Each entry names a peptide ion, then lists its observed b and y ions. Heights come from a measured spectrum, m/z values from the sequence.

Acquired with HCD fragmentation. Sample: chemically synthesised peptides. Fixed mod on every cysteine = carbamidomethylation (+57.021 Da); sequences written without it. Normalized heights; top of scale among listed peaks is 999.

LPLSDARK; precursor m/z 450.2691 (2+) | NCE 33
211.144	280	b2
288.659	10	y5²⁺
345.201	40	y6²⁺
374.251	370	y3
393.727	999	y7²⁺
489.278	70	y4
576.310	829	y5
689.394	739	y6
786.447	320	y7

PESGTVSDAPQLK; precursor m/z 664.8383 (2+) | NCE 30
147.113	100	y1
227.103	789	b2
260.197	90	y2
314.135	250	b3
371.156	70	b4
388.255	10	y3
472.204	120	b5
485.308	470	y4
556.345	420	y5
571.272	100	b6
658.304	10	b7
671.372	120	y6
758.404	559	y7
773.331	120	b8
844.368	90	b9
857.473	310	y8
958.520	150	y9
1015.542	240	y10
1069.480	60	b11
1102.574	999	y11
1182.564	30	b12
1231.616	210	y12

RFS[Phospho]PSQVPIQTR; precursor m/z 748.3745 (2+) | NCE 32
175.119	150	y1
304.177	150	b2
471.175	40	b3
614.362	250	y5
713.430	90	y6
841.489	80	y7
882.387	140	b7
1025.574	999	y9

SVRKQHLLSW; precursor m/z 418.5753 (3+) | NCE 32
187.108	60	b2
205.097	539	y1
292.129	310	y2
300.185	20	b5²⁺
343.209	80	b3
368.714	509	b6²⁺
425.256	999	b7²⁺
471.304	50	b4
481.798	480	b8²⁺
525.314	350	b9²⁺
599.362	80	b5
736.421	160	b6
849.505	100	b7

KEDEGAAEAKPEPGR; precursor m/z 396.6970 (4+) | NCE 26
165.100	30	y3²⁺
175.119	20	y1
232.140	30	y2
258.145	30	b2
278.148	60	y5²⁺
280.122	30	b5²⁺
318.838	30	y9³⁺
329.193	290	y3
342.195	100	y6²⁺
373.172	60	b3
377.714	170	y7²⁺
442.235	240	y8²⁺
458.236	30	y4
477.754	539	y9²⁺
502.214	70	b4
513.272	60	y10²⁺
541.783	40	y11²⁺
555.289	999	y5
559.236	380	b5
630.273	290	b6
683.383	20	y6
701.310	50	b7
754.421	40	y7

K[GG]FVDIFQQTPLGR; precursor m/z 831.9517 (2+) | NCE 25
175.119	60	y1
232.140	180	y2
390.214	390	b2
442.277	849	y4
489.282	679	b3
543.325	440	y5
604.309	250	b4
671.383	300	y6
710.883	10	y12²⁺
717.393	599	b5
799.442	470	y7
864.461	280	b6
946.510	999	y8
992.520	220	b7
1059.595	360	y9
1120.579	250	b8
1174.621	949	y10
1221.626	440	b9
1273.690	849	y11
1420.758	150	y12
1431.763	90	b11
1488.785	40	b12

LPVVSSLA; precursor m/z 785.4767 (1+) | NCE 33
203.139	50	y2
211.144	569	b2
310.213	999	b3
409.281	559	b4
476.271	90	y5
496.313	200	b5
583.345	240	b6
672.393	100	y7

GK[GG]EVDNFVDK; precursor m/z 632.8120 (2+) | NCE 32
147.113	130	y1
262.140	330	y2
300.167	250	b2
361.208	170	y3
429.209	170	b3
508.277	100	y4
528.278	50	b4
604.301	140	y9²⁺
622.320	200	y5
643.305	20	b5
737.346	350	y6
757.348	30	b6
836.415	500	y7
904.416	40	b7
965.457	999	y8
1003.484	40	b8

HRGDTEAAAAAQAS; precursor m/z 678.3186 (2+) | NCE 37
106.050	60	y1
177.087	40	y2
294.167	30	b2
305.146	30	y3
384.175	390	b7²⁺
419.694	959	b8²⁺
455.212	999	b9²⁺
466.216	50	b4
490.731	450	b10²⁺
526.249	110	b11²⁺
590.279	30	b12²⁺
625.797	20	b13²⁺
696.306	70	b6
767.343	120	b7
838.380	200	b8
909.417	210	b9
980.454	180	b10
1051.492	220	b11
1179.550	30	b12

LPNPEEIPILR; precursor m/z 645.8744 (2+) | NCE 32
175.119	50	y1
211.144	120	b2
288.203	10	y2
325.187	130	b3
483.785	410	y8²⁺
498.340	310	y4
540.806	100	y9²⁺
551.282	10	b5
589.332	240	y10²⁺
611.424	120	y5
680.325	40	b6
740.466	140	y6
793.409	20	b7
869.509	100	y7
966.562	999	y8
1080.605	310	y9
1177.658	40	y10

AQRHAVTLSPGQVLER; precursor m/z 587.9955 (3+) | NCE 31
175.119	90	y1
200.103	10	b2
247.135	30	b4²⁺
282.654	170	b5²⁺
304.162	30	y2
332.188	230	b6²⁺
356.204	10	b3
382.712	350	b7²⁺
399.727	549	y7²⁺
417.246	110	y3
439.254	200	b8²⁺
443.243	90	y8²⁺
482.770	260	b9²⁺
493.263	70	b4
516.314	110	y4
531.296	20	b10²⁺
564.300	110	b5
623.836	40	b12²⁺
635.362	40	y12²⁺
644.373	70	y5
663.369	130	b6
701.394	260	y6
764.416	120	b7
798.447	999	y7
877.500	100	b8
885.479	400	y8
964.532	180	b9
998.563	80	y9
1099.611	90	y10

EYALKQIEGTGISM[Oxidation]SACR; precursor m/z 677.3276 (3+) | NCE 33
175.119	323	y1
293.113	118	b2
335.150	88	y2
364.150	235	b3
406.187	118	y3
493.219	500	y4
640.254	206	y5
727.286	999	y6
733.388	59	b6
777.374	29	y14²⁺
840.370	118	y7
846.472	88	b7
897.392	235	y8
1055.461	147	y10
1184.503	29	y11
1190.605	59	b11

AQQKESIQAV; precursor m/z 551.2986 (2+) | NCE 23
118.086	130	y1
189.123	649	y2
200.103	539	b2
317.182	230	y3
328.162	120	b3
393.211	50	b7²⁺
430.266	30	y4
451.751	30	y8²⁺
456.257	40	b4
457.241	919	b8²⁺
492.759	999	b9²⁺
515.780	50	y9²⁺
517.298	10	y5
585.299	70	b5
646.341	20	y6
672.331	120	b6
774.436	140	y7
785.415	529	b7
902.494	490	y8
913.474	669	b8
984.511	130	b9